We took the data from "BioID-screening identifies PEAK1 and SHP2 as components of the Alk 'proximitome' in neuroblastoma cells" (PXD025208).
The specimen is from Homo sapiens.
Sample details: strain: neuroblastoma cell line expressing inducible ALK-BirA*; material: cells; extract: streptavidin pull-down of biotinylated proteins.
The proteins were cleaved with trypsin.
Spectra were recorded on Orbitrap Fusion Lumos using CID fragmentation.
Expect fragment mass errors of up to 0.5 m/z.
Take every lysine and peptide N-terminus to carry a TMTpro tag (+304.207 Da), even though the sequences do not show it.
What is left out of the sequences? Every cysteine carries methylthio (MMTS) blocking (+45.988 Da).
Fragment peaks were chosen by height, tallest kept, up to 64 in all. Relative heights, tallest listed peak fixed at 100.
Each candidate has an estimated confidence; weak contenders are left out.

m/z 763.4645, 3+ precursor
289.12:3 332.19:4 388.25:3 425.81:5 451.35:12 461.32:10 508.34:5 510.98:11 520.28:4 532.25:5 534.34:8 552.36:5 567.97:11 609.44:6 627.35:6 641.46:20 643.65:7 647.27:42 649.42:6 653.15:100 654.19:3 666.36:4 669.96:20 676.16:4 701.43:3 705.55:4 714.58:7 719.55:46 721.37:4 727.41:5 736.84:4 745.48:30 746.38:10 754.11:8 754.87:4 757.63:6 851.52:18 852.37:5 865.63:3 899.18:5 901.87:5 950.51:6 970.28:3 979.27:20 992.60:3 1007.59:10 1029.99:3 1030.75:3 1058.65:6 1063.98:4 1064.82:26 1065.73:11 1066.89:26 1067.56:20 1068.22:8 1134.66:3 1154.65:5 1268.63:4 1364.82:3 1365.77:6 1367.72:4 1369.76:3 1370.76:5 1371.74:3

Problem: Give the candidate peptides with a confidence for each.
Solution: {"KLAVNFGVSKPSE": 0.99}

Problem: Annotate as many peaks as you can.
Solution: 332.19 is y3, 461.32 is b3++, 510.98 is b4++, 567.97 is b5++, 641.46 is b6++, 647.27 is b10-H2O+++, 653.15 is b10+++, 669.96 is b7++, 719.55 is b8++, 851.52 is y5, 852.37 is y5 isotope, 950.51 is y6, 979.27 is b10++, 1007.59 is y7, 1134.66 is b5, 1154.65 is y8, 1268.63 is y9, 1367.72 is y10

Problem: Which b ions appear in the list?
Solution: b3, b4, b5, b6, b7, b8 and b10.